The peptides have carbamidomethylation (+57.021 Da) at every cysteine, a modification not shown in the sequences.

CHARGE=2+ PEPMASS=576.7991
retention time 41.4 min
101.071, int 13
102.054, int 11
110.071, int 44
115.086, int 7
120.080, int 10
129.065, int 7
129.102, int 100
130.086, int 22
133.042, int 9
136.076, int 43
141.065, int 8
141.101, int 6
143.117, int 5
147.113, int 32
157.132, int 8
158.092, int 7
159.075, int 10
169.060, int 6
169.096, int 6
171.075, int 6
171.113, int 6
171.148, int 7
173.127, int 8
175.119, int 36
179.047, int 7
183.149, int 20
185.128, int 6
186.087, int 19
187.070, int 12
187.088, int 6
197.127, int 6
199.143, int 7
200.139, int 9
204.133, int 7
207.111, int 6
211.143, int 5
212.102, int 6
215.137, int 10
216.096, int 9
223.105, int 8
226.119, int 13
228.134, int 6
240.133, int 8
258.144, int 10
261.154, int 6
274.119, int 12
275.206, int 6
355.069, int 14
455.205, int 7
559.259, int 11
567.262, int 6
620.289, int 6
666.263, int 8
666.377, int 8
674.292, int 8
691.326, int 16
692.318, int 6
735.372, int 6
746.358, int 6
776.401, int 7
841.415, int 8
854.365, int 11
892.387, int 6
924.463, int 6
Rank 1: GENSVLDYKK
Est. probability: 0.90
Formula: C50H81N13O18
Precursor mass error: +1.2 ppm
Explained intensity: 33%
Stretches of unproven order: G1-E2, N3-V5, L6-Y8
Assigned peaks:
* 147.113 = y1 +K
* 275.206 = y2 +K
* 666.377 = y5 +LDY
* 187.070 = b2 +GE
* 129.102 = y1-18
* 130.086 = y1-17
* 169.060 = b2-18
* 159.075 = a2
* 102.054 = Imm-E
* 136.076 = Imm-Y

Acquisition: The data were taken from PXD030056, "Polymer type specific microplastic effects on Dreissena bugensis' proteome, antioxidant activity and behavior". Source organism: Dreissena rostriformis bugensis. The sample: material: digestive gland. The digesting enzyme was trypsin. Run on Q Exactive HF-X.